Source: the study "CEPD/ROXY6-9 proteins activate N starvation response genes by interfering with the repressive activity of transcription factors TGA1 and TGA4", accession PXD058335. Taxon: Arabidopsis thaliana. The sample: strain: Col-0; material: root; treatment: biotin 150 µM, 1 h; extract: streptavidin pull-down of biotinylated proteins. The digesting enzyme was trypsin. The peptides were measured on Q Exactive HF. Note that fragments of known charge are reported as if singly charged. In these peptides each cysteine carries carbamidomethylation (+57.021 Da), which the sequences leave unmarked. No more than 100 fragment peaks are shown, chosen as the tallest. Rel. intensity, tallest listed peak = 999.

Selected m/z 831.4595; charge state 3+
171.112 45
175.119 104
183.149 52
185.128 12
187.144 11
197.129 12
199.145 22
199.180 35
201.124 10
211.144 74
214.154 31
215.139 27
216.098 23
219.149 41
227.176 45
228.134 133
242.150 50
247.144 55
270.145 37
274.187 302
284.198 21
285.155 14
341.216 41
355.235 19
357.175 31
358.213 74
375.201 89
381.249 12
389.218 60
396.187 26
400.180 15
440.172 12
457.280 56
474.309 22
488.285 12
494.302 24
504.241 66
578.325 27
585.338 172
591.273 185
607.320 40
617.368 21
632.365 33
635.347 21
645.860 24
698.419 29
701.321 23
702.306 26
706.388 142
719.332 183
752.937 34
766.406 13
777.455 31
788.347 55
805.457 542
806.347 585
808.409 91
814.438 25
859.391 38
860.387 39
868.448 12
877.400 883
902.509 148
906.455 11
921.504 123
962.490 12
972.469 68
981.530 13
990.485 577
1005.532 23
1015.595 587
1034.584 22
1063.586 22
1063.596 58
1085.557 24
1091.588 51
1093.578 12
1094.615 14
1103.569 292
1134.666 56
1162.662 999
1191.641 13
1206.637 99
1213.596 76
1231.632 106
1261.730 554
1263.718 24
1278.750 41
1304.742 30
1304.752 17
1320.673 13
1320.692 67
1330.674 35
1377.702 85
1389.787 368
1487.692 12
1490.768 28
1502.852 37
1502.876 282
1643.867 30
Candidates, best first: {"VVIEHGAVPIFVQLLASQSDDVR": "99%"}
Molecular formula: C112H182N30O34
Theoretical neutral mass: 2491.3435 Da
Precursor error: +5.3 ppm
Explained intensity: 79%
Backbone bonds with an ion: 18 of 22
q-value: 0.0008
Stretches of unproven order: I3-H5, A16-S17
Explained peaks:
175.119	y1
274.187	y2
389.218	y3
504.241	y4
591.273	y5
719.332	y6
877.400	y8
990.485	y9
1103.569	y10
1231.632	y11
199.145	b2
578.325	b5
635.347	b6
706.388	b7
805.457	b8
902.509	b9
1015.595	b10
1162.662	b11
1261.730	b12
1389.787	b13
1502.876	b14
701.321	y6-H2O
702.306	y6-NH3
788.347	y7-H2O
859.391	y8-H2O
972.469	y9-H2O
1085.557	y10-H2O
1134.666	a11
171.112	int AV
183.149	int PI-CO
185.128	int LA
197.129	int VP
199.180	int LL-CO
211.144	int PI
214.154	int QL-CO
216.098	int SQ
219.149	int FV-CO
227.176	int LL
228.134	int VQ
242.150	int QL
247.144	int FV
341.216	int VQL
355.235	int QLL
358.213	int PIF
375.201	int FVQ
381.249	int AVPI
457.280	int VPIF
488.285	int IFVQ
585.338	int PIFVQ
698.419	int PIFVQL
860.387	y8-H2O 13C